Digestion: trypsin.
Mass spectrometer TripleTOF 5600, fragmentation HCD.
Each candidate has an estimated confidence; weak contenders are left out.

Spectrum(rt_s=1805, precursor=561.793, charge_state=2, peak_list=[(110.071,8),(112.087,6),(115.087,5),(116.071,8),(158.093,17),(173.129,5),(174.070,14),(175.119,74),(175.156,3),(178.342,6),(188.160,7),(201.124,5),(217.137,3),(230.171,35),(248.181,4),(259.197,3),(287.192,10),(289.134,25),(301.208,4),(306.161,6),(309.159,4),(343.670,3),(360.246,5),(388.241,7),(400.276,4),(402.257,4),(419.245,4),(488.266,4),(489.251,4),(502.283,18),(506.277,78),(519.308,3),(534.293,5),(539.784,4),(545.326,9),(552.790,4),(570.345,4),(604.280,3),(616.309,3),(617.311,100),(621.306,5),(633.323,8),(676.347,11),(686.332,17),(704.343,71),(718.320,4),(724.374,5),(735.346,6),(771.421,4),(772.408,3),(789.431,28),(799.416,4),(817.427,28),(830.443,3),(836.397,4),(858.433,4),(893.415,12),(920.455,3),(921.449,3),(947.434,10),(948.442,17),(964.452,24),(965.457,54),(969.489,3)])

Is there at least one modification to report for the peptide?
Yes, it bears a TMT 6/10/11-plex tag on the N-terminus.

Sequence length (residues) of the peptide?
8 residues long.

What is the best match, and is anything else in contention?
* (+229.16)-GTNDSLMR 0.99

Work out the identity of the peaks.
175.119 is y1, 306.161 is y2, 419.245 is y3, 506.277 is y4, 621.306 is y5, 735.346 is y6, 836.397 is y7, 287.192 is b1, 388.241 is b2, 502.283 is b3, 617.311 is b4, 704.343 is b5, 817.427 is b6, 158.093 is y1-NH3, 289.134 is y2-NH3, 488.266 is y4-H2O, 489.251 is y4-NH3, 604.280 is y5-NH3, 718.320 is y6-NH3, 686.332 is b5-H2O, 799.416 is b6-H2O, 259.197 is a1, 360.246 is a2, 676.347 is a5, 789.431 is a6, 552.790 is precursor-H2O++, 173.129 is internal-SL-CO, 201.124 is internal-SL, 112.087 is R-NH3 immonium, 230.171 is cleaved tag

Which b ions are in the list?
b1, b2, b3, b4, b5 and b6.

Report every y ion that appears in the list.
y1, y2, y3, y4, y5, y6 and y7.

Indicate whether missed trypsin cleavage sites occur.
No missed cleavages.